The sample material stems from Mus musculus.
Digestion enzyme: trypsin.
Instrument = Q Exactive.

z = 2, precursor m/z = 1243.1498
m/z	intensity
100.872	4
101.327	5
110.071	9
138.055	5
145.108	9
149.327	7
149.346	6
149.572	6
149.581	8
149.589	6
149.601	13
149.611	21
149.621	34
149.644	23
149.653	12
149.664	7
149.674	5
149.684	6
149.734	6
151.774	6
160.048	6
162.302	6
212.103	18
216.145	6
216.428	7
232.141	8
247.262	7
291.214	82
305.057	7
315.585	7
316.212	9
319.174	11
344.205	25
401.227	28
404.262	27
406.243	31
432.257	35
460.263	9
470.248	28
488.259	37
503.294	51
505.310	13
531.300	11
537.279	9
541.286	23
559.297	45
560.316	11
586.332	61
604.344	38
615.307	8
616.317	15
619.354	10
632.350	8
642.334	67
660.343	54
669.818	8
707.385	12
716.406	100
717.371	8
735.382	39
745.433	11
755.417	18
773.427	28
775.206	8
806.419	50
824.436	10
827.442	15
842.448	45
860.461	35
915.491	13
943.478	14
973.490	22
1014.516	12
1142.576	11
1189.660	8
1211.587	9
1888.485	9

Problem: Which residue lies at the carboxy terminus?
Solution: K, that is, lysine.

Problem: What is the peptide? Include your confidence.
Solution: [iTRAQ4plex]-SSLATMAHAQSLVEAQPNVDK[iTRAQ4plex], 99%

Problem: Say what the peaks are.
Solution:
imm(H) 110.071
intact tag 145.108
int. PN 212.103
b1 232.141
y1 291.214
b2 319.174
a3 404.262
y2 406.243
b3 432.257
b4 503.294
y3 505.310
b5-H2O 586.332
b5 604.344
b11^2 615.307
y4 619.354
a6 707.385
y5 716.406
b6-H2O 717.371
b6 735.382
b7 806.419
y6-NH3 827.442
b8 943.478
b9 1014.516
b10 1142.576
b11-H2O 1211.587